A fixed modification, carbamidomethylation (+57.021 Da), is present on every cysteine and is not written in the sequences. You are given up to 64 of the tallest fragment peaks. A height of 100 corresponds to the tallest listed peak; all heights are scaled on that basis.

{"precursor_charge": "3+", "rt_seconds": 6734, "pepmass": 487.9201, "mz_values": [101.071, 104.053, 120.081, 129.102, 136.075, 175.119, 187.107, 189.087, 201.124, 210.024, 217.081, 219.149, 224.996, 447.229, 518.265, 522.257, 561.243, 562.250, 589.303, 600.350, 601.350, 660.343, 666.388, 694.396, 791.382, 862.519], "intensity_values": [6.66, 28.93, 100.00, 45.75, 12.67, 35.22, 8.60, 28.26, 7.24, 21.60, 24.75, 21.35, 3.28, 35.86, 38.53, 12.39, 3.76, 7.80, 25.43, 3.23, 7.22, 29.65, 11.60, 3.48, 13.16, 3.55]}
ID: SEVNKLMAAASANR
Confidence: confident
Chemical formula: C59H104N20O21S
Precursor error: -1.4 ppm
Explained intensity: 48%
Protein match: Uncharacterized protein (PP_2190, Q88KU9)
Species: Pseudomonas putida
Measured neutral mass: 1460.738 Da
Stretches of unproven order: S1-E2, V3-L6, S11-N13
Peak labels: 518.27 -> y5+ | 447.23 -> y4+ | 175.12 -> y1+ | 660.34 -> y7+ | 104.05 -> imm(M) | 189.09 -> a2+ | 589.30 -> y6+ | 217.08 -> b2+ | 791.38 -> y8+

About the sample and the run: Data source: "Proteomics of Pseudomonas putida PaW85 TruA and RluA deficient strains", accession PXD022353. Origin (species): Pseudomonas putida KT2440. Experimental condition: strain: PaW85 (KT2440 isogenic); material: whole cells; genotype: wild type; medium: M9 glucose + casamino acids; time: mid-log phase. Digestion protease: trypsin. The data come from LTQ Orbitrap XL.